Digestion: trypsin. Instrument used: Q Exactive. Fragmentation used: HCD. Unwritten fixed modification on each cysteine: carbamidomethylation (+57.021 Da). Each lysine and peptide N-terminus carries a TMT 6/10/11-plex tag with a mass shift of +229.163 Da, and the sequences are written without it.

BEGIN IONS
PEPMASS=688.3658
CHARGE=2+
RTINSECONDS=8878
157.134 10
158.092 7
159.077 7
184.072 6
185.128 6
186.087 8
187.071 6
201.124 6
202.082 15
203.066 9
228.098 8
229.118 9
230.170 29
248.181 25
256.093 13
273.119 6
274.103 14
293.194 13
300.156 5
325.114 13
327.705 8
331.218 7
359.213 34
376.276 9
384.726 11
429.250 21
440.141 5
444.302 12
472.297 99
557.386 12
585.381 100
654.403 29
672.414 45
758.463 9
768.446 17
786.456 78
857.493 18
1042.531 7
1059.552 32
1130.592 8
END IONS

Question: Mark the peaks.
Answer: b1 359.21, b2 472.30, b3 585.38, b4 672.41, b5 786.46, b8 1130.59, y2-NH3 229.12, b4-H2O 654.40, b5-H2O 768.45, a1 331.22, a2 444.30, a3 557.39, a5 758.46, internal SN-H2O 184.07, internal LS 201.12, internal SN 202.08, tag ion 230.17

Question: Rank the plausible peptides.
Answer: ELLSNSEQLN
Reliability: 95%

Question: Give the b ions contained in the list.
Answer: b1, b2, b3, b4, b5 and b8.